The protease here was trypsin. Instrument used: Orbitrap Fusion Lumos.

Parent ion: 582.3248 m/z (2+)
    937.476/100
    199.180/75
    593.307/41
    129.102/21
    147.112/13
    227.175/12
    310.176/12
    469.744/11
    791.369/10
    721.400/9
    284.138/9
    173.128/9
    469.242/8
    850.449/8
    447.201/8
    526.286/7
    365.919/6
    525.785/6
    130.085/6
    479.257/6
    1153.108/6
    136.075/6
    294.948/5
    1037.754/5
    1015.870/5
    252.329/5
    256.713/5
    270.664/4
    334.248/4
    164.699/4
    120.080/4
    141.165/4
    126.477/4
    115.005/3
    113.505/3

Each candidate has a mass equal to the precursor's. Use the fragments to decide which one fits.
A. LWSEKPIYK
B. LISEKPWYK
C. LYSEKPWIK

The answer is B.

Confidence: 0.99
Fragment assignments: 937.476 y7, 199.180 a2, 593.307 y4, 129.102 y1-H2O, 147.112 y1, 227.175 b2, 310.176 y2, 721.400 y5, 284.138 int(PW), 469.242 y7²⁺, 850.449 y6, 447.201 int(PWY), 526.286 y8²⁺ isotope, 525.785 y8²⁺, 130.085 y1-NH3, 136.075 immonium Y